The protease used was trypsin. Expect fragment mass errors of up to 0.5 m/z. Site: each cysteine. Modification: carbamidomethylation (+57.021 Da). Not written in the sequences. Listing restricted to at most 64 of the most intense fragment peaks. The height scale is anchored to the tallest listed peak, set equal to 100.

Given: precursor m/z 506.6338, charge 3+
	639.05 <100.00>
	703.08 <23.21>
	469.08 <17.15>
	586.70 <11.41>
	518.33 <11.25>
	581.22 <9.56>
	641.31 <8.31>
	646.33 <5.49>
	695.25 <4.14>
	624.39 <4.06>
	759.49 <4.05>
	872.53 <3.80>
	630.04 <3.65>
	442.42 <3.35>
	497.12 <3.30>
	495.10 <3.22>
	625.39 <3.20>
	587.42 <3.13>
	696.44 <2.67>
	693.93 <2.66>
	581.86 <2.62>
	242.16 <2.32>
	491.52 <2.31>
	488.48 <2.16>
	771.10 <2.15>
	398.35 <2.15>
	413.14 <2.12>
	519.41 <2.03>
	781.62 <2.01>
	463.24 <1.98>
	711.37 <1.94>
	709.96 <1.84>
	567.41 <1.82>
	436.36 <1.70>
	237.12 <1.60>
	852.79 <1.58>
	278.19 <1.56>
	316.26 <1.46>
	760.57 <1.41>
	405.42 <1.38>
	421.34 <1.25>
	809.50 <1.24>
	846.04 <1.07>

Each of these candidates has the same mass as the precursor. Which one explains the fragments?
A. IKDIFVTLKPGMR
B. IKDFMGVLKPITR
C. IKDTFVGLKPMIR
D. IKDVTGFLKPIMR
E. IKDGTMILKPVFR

E, i.e. IKDGTMILKPVFR. The matched b and y ions number 4 for A, 5 for B, 4 for C, 4 for D and 10 for E.

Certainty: high, 99%
Fragment assignments: 639.05 = y11²⁺; 703.08 = y12²⁺; 469.08 = y12³⁺; 518.33 = y4; 581.22 = y10²⁺; 693.93 = y12-H2O²⁺; 242.16 = b2; 519.41 = y4 M+1